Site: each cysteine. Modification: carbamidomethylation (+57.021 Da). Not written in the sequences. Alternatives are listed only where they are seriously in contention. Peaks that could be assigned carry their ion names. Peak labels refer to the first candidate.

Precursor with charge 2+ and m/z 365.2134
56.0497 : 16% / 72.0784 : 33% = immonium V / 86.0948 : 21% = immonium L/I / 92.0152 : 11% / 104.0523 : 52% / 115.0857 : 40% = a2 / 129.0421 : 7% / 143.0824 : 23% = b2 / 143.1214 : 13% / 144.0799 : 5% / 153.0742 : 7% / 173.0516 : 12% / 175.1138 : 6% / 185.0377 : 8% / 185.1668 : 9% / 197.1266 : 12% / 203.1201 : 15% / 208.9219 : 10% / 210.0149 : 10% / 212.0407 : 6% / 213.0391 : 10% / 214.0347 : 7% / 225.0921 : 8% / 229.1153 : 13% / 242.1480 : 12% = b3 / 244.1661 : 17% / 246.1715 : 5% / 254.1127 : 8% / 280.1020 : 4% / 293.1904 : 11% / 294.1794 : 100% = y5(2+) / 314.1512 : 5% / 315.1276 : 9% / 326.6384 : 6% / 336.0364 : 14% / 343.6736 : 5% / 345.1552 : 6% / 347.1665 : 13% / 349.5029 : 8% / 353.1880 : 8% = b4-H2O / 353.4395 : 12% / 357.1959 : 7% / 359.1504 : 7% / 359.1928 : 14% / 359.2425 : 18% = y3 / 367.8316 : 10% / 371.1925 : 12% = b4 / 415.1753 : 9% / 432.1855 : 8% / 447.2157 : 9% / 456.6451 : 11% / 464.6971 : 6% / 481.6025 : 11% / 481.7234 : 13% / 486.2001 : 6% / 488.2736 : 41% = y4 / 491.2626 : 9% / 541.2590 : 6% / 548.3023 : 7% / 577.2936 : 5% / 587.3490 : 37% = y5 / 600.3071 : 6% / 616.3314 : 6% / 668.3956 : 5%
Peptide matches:
1. AAVEAIR 0.40
2. other 0.60
Precursor neutral mass: 728.412 Da

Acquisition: Source organism: Morus alba. Experimental condition: material: suspension culture cells; extract: total protein, phenol extraction, tryptic digest. Protein digestion was performed with trypsin. The instrument in this experiment was 6550 iFunnel Q-TOF LC/MS; ions were fragmented by CID.